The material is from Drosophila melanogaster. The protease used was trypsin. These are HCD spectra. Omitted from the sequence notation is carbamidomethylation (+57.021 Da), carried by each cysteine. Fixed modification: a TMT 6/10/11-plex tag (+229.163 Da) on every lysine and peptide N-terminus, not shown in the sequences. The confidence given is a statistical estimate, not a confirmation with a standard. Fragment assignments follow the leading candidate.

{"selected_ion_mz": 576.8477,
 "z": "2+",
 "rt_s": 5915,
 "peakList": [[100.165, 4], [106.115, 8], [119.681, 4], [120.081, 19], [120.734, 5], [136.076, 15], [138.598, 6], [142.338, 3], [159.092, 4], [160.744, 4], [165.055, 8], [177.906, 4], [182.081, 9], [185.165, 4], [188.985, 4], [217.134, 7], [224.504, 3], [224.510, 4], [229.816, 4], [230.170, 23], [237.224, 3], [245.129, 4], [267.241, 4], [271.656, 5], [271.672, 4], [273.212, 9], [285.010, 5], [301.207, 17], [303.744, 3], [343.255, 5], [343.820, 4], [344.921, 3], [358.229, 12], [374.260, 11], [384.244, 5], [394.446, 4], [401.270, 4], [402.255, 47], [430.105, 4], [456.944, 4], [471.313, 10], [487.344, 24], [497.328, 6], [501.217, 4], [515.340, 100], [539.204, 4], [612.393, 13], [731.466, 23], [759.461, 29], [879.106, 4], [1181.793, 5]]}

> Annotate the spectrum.
182.081 [y1 +Y], 301.207 [b1 +A], 402.255 [b2 +T], 515.340 [b3 +L], 612.393 [b4 +P], 759.461 [b5 +F], 384.244 [b2-H2O], 497.328 [b3-H2O], 273.212 [a1], 374.260 [a2], 487.344 [a3], 731.466 [a5], 217.134 [PF-CO internal], 245.129 [PF internal], 120.081 [immonium F], 136.076 [immonium Y], 230.170 [whole tag]

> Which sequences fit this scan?
ATLPFVLY [confident]

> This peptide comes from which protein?
m7GpppX diphosphatase (Dcps, Q9VNH5), residues 295 to 302.

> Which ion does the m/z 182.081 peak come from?
The signal at m/z 182.081 is annotated y1: the last residue (Y), charge 1+.

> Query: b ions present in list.
b1, b2, b3, b4 and b5.